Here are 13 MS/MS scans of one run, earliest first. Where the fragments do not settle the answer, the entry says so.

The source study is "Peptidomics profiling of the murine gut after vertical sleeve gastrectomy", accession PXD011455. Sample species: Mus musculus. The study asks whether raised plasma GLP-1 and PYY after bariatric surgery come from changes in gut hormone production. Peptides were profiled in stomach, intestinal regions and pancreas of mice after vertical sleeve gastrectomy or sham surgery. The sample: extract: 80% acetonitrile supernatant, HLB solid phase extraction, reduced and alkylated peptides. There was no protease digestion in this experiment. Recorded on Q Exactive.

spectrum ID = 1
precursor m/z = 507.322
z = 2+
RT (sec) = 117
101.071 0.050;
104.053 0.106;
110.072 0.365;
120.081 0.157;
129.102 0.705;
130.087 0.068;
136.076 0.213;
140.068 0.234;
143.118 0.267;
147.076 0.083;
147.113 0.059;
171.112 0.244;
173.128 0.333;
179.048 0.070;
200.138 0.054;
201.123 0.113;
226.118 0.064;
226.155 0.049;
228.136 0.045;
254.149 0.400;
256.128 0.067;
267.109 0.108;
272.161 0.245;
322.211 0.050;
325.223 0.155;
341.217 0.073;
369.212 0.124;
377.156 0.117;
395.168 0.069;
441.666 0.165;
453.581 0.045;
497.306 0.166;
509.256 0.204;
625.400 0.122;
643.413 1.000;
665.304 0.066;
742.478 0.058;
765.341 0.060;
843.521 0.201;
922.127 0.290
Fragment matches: 147.113 -> y1; 643.413 -> y6; 322.211 -> y6++; 742.478 -> y7; 843.521 -> y8; 171.112 -> b2; 272.161 -> b3; 129.102 -> y1-H2O; 130.087 -> y1-NH3; 625.400 -> y6-H2O; 254.149 -> b3-H2O; 143.118 -> a2; 256.128 -> internal PGT; 369.212 -> internal ATVP; 497.306 -> internal PGTLK
Best match: VATVPGTLKK
Confidence: 90%
Formula: C46H84N12O13
Monoisotopic mass: 1012.6281 Da
Bond coverage: 4 of 9
Protein: Large ribosomal subunit protein uL30 (Rpl7, P14148)

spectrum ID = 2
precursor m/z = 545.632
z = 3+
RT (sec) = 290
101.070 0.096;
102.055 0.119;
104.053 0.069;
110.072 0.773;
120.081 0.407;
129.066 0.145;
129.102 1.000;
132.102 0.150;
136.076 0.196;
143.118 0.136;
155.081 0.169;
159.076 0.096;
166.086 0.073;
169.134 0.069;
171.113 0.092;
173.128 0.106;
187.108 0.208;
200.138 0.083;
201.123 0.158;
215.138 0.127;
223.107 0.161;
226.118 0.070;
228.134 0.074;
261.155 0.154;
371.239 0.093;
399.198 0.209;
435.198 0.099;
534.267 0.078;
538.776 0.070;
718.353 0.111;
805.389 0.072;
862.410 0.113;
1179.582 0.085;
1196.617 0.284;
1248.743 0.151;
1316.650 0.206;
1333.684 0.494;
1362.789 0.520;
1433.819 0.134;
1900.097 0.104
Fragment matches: 132.102 -> y1; 200.138 -> b2; 1196.617 -> b11; 1333.684 -> b12; 1179.582 -> b11-NH3; 1316.650 -> b12-NH3; 435.198 -> internal PEHA; 534.267 -> internal PEHAV; 102.055 -> imm. E; 110.072 -> imm. H
Best match: KAEVEGKDLPEHAVL
Confidence: 60%
Could also be: something unlisted (prob. 40%)

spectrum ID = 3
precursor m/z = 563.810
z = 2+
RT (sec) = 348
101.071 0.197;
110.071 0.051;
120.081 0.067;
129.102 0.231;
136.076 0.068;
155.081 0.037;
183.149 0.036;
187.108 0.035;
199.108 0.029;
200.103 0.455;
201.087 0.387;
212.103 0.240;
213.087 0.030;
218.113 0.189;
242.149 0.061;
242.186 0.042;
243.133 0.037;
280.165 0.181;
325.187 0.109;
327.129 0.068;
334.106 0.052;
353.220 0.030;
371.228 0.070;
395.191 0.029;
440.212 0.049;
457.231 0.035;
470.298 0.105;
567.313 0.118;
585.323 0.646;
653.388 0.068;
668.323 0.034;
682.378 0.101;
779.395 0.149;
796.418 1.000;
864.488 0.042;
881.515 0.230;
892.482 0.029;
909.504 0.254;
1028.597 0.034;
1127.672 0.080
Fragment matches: 218.113 -> y2; 242.186 -> b2; 371.228 -> b3; 470.298 -> b4; 585.323 -> b5; 682.378 -> b6; 796.418 -> b7; 909.504 -> b8; 200.103 -> y2-H2O; 201.087 -> y2-NH3; 353.220 -> b3-H2O; 567.313 -> b5-H2O; 779.395 -> b7-NH3; 892.482 -> b8-NH3; 212.103 -> internal PN; 213.087 -> internal DP; 242.149 -> internal IQ; 243.133 -> internal LE; 325.187 -> internal PNI; 327.129 -> internal DPN; 440.212 -> internal DPNI; 457.231 -> internal LEVD; 101.071 -> imm. Q
Best match: KLEVDPNIQA
Confidence: 99%
Formula: C49H83N13O17
Monoisotopic mass: 1125.6030 Da
Bond coverage: 7 of 9
Protein: Keratin, type II cytoskeletal 8 (Krt8, P11679)

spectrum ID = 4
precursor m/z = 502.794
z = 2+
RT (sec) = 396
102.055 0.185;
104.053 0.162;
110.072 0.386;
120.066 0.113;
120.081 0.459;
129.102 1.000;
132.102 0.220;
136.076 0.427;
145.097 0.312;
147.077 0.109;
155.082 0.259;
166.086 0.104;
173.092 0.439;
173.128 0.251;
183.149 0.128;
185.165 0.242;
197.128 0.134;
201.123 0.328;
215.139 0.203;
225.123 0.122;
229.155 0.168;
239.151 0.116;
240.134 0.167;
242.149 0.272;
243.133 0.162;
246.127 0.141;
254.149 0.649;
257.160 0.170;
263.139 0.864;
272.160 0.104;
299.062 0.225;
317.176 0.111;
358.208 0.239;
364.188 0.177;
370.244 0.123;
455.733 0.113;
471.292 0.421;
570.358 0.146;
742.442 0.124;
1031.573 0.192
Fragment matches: 166.086 -> y1; 263.139 -> y2; 364.188 -> y3; 173.092 -> b2; 272.160 -> b3; 742.442 -> b7; 358.208 -> y6-H2O++; 155.082 -> b2-H2O; 254.149 -> b3-H2O; 145.097 -> a2; 370.244 -> internal LQK; 471.292 -> internal LQKT; 120.081 -> imm. F
Best match: ATVLQKTPF
Confidence: 85%
Could also be: something unlisted (prob. 15%)
Formula: C47H77N11O13
Monoisotopic mass: 1003.5702 Da
Bond coverage: 5 of 8
Protein: Dolichyl-diphosphooligosaccharide--protein glycosyltransferase subunit 2 (Rpn2, Q9DBG6)

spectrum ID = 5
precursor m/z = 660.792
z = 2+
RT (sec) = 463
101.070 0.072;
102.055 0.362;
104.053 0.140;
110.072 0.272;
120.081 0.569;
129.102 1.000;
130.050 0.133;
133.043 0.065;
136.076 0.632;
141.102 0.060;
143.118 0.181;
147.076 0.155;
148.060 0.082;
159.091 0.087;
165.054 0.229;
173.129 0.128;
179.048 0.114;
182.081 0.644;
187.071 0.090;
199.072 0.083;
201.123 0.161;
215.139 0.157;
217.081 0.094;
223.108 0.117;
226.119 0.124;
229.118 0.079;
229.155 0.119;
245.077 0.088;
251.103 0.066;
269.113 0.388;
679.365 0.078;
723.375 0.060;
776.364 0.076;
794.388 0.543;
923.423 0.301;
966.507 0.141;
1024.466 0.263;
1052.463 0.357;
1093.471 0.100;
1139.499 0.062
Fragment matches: 182.081 -> y1; 269.113 -> y2; 229.118 -> b2; 679.365 -> b5; 794.388 -> b6; 923.423 -> b7; 1052.463 -> b8; 1139.499 -> b9; 251.103 -> y2-H2O; 776.364 -> b6-H2O; 102.055 -> a1; 201.123 -> a2; 199.072 -> internal ES-H2O; 217.081 -> internal ES; 245.077 -> internal DE; 120.081 -> imm. F; 136.076 -> imm. Y
Best match: EVRFFDEESY
Confidence: 95%
Formula: C60H81N13O21
Monoisotopic mass: 1319.5670 Da
Bond coverage: 6 of 9
Protein: Translocon-associated protein subunit delta (Ssr4, Q62186)

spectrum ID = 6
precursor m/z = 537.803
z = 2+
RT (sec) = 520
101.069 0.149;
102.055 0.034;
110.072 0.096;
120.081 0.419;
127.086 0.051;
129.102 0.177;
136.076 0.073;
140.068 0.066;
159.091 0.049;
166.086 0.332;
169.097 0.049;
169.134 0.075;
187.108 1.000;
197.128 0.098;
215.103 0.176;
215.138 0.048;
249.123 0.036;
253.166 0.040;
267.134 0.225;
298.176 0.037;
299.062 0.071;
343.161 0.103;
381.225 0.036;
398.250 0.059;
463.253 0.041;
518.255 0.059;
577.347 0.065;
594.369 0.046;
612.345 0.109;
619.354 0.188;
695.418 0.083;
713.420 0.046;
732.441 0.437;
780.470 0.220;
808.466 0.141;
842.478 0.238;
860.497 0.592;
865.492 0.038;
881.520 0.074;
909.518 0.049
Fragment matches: 166.086 -> y1; 267.134 -> y2; 463.253 -> y4; 619.354 -> y5; 732.441 -> y6; 860.497 -> y7; 215.103 -> b2; 343.161 -> b3; 612.345 -> b5; 808.466 -> b7; 909.518 -> b8; 249.123 -> y2-H2O; 187.108 -> a2; 780.470 -> a7; 881.520 -> a8; 169.134 -> internal PV-CO; 197.128 -> internal PV; 298.176 -> internal PVT; 398.250 -> internal QLR; 120.081 -> imm. F
Best match: DVQLRPVTF
Confidence: 95%
Formula: C49H79N13O14
Monoisotopic mass: 1073.5869 Da
Bond coverage: 6 of 8
Protein: Microsomal triglyceride transfer protein large subunit (Mttp, O08601)

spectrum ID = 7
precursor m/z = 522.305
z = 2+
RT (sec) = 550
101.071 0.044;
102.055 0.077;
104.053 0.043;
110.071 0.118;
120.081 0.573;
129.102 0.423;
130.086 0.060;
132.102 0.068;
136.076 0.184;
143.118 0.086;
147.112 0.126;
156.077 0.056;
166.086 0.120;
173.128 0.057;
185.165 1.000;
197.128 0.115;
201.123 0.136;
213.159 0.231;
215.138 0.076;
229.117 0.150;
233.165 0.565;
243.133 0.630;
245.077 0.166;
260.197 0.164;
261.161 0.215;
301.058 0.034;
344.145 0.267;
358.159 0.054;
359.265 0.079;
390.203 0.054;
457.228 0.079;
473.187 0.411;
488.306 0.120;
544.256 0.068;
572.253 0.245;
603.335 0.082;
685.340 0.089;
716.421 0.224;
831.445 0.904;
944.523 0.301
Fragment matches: 147.112 -> y1; 260.197 -> y2; 359.265 -> y3; 488.306 -> y4; 603.335 -> y5; 716.421 -> y6; 831.445 -> y7; 944.523 -> y8; 213.159 -> b2; 685.340 -> b6; 129.102 -> y1-H2O; 130.086 -> y1-NH3; 185.165 -> a2; 344.145 -> internal DLD; 358.159 -> internal LDE; 457.228 -> internal LDLD; 473.187 -> internal DLDE; 102.055 -> imm. E
Best match: VLDLDEVIK
Confidence: 99%
Formula: C47H82N10O16
Monoisotopic mass: 1042.5910 Da
Bond coverage: 8 of 8
Protein: Aldehyde dehydrogenase X, mitochondrial (Aldh1b1, Q9CZS1)

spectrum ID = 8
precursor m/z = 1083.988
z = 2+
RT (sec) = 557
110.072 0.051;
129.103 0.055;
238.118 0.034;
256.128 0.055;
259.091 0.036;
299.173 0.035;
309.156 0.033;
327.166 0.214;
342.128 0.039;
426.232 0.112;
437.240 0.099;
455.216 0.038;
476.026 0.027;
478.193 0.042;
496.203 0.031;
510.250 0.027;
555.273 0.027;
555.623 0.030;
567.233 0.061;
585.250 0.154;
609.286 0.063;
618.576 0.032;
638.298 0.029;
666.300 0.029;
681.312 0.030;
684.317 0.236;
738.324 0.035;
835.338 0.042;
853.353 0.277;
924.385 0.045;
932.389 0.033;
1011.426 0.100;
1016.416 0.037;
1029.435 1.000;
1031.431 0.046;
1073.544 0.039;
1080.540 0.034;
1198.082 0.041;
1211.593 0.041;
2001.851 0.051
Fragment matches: 835.338 -> y8; 932.389 -> y9; 1029.435 -> y10; 259.091 -> b2; 585.250 -> b6; 684.317 -> b7; 1011.426 -> y10-H2O; 496.203 -> b5-H2O; 567.233 -> b6-H2O; 666.300 -> b7-H2O; 238.118 -> internal PSA-H2O; 256.128 -> internal PSA; 327.166 -> internal PSAA; 342.128 -> internal PDE; 426.232 -> internal PSAAV; 437.240 -> internal EIPP; 455.216 -> internal PDEI; 609.286 -> internal PPLEGD
Best match: EEPSAAVPDEIPPLEGDEDAS
Confidence: 90%
Formula: C91H139N21O40
Monoisotopic mass: 2165.9488 Da
Bond coverage: 6 of 20
Protein: Heat shock protein HSP 90-beta (Hsp90ab1, P11499)

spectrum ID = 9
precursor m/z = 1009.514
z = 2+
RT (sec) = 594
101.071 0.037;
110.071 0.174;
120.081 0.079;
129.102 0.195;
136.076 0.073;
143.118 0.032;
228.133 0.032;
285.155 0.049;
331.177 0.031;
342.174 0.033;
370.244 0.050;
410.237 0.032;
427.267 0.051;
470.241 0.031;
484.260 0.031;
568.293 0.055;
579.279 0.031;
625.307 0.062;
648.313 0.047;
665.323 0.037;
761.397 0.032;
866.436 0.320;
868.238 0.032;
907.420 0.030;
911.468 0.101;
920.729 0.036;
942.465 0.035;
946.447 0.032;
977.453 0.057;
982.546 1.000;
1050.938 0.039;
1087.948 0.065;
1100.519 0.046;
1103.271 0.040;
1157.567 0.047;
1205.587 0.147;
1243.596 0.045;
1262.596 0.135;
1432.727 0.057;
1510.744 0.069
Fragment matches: 470.241 -> y4; 866.436 -> y8; 1205.587 -> y12; 1262.596 -> y13; 1432.727 -> y15; 228.133 -> b3; 285.155 -> b4; 977.453 -> y9-NH3; 568.293 -> b7-H2O; 625.307 -> b8-H2O; 143.118 -> a2; 648.313 -> internal PIDANH; 101.071 -> imm. Q; 110.071 -> imm. H
Best match: GLGGIGMGLGPGGQPIDANHLS
Confidence: 90%
Formula: C86H140N26O28S
Monoisotopic mass: 2017.0051 Da
Bond coverage: 7 of 21
Protein: Heterogeneous nuclear ribonucleoprotein M (Hnrnpm, Q9D0E1)

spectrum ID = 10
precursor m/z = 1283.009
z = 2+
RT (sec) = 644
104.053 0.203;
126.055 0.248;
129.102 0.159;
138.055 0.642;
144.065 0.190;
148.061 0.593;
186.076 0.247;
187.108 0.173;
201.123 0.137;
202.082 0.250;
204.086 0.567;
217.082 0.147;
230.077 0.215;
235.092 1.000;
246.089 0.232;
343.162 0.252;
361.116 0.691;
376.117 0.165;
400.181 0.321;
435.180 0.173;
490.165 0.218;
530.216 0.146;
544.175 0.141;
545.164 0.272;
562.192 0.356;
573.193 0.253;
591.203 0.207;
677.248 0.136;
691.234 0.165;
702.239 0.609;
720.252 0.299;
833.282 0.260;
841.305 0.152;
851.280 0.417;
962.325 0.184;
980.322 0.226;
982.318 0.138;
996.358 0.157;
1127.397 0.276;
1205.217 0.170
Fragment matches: 148.061 -> y1; 235.092 -> y2; 591.203 -> b6; 720.252 -> b7; 851.280 -> b8; 980.322 -> b9; 1127.397 -> b10; 217.082 -> y2-H2O; 573.193 -> b6-H2O; 702.239 -> b7-H2O; 833.282 -> b8-H2O; 962.325 -> b9-H2O; 187.108 -> internal VS; 202.082 -> internal SN; 230.077 -> internal ND; 246.089 -> internal NM; 343.162 -> internal NDL; 361.116 -> internal MND; 376.117 -> internal MDE; 104.053 -> imm. M
Best match: TGEGMDEMEFTEAESNMNDLVSE
Confidence: 90%
Formula: C102H157N25O46S3
Monoisotopic mass: 2563.9877 Da
Bond coverage: 7 of 22

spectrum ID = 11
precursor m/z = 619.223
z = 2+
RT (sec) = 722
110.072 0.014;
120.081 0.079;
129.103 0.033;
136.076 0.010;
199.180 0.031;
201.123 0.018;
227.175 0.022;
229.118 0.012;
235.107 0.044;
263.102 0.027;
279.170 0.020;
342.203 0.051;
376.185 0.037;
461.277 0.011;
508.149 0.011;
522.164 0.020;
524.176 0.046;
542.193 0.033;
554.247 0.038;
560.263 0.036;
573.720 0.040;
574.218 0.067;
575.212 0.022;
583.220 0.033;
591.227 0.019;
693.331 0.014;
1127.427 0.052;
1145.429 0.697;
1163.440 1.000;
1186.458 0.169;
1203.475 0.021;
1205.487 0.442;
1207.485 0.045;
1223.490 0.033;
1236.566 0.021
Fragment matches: none made
Best match: unknown

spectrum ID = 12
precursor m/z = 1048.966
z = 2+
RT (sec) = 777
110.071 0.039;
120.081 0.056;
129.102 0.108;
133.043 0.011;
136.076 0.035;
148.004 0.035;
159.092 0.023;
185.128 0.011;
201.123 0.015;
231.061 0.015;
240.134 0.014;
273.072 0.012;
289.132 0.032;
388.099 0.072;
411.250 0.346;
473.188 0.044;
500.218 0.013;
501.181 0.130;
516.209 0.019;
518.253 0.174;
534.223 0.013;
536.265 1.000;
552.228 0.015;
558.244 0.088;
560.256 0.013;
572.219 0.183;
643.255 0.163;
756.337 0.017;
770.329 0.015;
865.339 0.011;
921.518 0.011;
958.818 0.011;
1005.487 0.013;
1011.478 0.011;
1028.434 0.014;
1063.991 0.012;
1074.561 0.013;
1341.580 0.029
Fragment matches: 770.329 -> y7; 1028.434 -> y10; 1341.580 -> y13; 273.072 -> b2; 388.099 -> b3; 501.181 -> b4; 572.219 -> b5; 643.255 -> b6; 756.337 -> b7; 473.188 -> a4; 120.081 -> imm. F; 133.043 -> imm. C(cam)
Best match: [Acetyl]-DDDIAALVVDNGSGMC[Carbamidomethyl]KAGF
Confidence: 90%
Formula: C87H137N23O33S2
Monoisotopic mass: 2095.9191 Da
Bond coverage: 8 of 19
Protein: Actin, cytoplasmic 1 (Actb, P60710)

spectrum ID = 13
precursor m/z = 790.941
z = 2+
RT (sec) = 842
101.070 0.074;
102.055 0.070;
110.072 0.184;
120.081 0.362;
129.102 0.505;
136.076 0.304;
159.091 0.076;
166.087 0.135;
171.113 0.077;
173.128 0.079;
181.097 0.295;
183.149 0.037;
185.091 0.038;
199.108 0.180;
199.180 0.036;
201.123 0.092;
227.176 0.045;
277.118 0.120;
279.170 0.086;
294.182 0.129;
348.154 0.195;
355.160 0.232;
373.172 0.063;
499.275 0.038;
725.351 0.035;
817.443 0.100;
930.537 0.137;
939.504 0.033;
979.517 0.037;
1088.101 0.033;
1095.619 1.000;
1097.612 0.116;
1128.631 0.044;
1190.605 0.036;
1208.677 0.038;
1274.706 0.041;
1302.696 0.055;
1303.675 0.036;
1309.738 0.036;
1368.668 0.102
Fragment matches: 166.087 -> y1; 279.170 -> y2; 1095.619 -> y9; 1309.738 -> y11; 373.172 -> b4; 1302.696 -> b12; 355.160 -> b4-H2O; 1274.706 -> a12; 171.113 -> internal PT-CO; 173.128 -> internal SL-CO; 181.097 -> internal PT-H2O; 185.091 -> internal SP; 199.108 -> internal PT; 199.180 -> internal LL-CO; 201.123 -> internal SL; 227.176 -> internal LL; 120.081 -> imm. F; 136.076 -> imm. Y
Best match: SSPTIPSRLYSLLF
Confidence: 90%
Formula: C74H117N17O21
Monoisotopic mass: 1579.8610 Da
Bond coverage: 5 of 13
Protein: Cytochrome b-c1 complex subunit 9 (Uqcr10, Q8R1I1)